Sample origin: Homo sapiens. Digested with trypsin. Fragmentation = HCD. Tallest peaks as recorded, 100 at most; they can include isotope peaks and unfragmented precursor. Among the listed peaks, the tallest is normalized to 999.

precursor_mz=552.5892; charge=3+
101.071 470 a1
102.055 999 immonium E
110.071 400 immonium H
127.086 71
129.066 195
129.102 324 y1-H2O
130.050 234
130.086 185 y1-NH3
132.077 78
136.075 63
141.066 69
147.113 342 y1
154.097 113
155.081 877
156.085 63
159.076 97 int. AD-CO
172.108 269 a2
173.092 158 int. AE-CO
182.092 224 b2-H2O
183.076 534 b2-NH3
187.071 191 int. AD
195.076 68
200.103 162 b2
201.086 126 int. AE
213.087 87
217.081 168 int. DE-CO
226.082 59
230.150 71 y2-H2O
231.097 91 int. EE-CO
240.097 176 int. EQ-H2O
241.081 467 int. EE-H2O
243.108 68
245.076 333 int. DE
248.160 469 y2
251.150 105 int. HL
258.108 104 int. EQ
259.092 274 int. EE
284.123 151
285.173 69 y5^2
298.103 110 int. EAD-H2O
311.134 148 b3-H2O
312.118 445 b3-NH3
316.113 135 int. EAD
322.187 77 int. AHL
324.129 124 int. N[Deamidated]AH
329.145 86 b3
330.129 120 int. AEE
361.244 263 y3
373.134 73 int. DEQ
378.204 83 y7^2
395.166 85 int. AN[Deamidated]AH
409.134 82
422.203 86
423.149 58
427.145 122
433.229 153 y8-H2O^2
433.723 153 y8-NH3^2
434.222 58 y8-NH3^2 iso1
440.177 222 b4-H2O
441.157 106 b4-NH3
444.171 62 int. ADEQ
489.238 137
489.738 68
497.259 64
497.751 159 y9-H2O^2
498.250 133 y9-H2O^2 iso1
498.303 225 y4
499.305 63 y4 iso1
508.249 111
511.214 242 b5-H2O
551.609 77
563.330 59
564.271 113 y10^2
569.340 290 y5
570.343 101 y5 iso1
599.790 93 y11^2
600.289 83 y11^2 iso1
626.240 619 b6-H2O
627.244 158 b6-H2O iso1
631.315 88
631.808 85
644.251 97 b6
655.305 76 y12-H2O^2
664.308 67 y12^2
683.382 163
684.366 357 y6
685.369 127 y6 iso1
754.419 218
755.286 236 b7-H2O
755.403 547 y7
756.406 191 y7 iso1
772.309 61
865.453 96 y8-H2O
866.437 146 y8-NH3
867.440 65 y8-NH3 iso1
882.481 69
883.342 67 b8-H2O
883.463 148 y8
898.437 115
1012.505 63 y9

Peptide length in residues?
It contains 15 residues.

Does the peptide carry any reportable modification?
Yes: deamidation on N10.

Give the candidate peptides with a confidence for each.
QAEEADEQAN[Deamidated]AHLTK
Estimated probability: 0.99

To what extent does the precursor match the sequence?
m/z (calc) = 552.5884; error = +1.4 ppm.